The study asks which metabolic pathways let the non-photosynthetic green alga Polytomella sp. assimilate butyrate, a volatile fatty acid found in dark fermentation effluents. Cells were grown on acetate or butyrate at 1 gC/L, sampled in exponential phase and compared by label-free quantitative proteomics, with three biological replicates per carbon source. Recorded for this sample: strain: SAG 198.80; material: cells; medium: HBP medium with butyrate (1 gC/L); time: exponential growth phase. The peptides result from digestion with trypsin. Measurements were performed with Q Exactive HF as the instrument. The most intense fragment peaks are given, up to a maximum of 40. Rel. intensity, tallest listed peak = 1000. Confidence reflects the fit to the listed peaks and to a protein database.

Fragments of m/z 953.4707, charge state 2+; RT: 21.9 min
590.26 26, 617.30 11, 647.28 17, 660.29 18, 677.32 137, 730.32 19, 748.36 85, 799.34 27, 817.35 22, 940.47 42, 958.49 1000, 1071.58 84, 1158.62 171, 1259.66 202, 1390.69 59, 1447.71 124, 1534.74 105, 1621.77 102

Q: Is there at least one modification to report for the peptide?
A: None to report.

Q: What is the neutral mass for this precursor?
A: Applying (m/z − 1.00728) × 2 yields 1904.927 Da.

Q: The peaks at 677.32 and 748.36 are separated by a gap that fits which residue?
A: Measured gap 71.04 versus residue mass 71.04: a match to alanine (A).

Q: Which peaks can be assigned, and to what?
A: b8 647.28; y7-NH3 660.29; y7 677.32; b9-H2O 730.32; y8 748.36; b10-H2O 817.35; y10-H2O 940.47; y10 958.49; y11 1071.58; y12 1158.62; y13 1259.66; y14 1390.69; y15 1447.71; y16 1534.74; y17 1621.77

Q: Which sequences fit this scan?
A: {"AAAASSGMTSIPIAPSSGSSR": "confident"}

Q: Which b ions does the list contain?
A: b8.

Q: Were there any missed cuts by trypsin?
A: It has none.

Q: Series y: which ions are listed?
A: y7, y8, y10, y11, y12, y13, y14, y15, y16 and y17.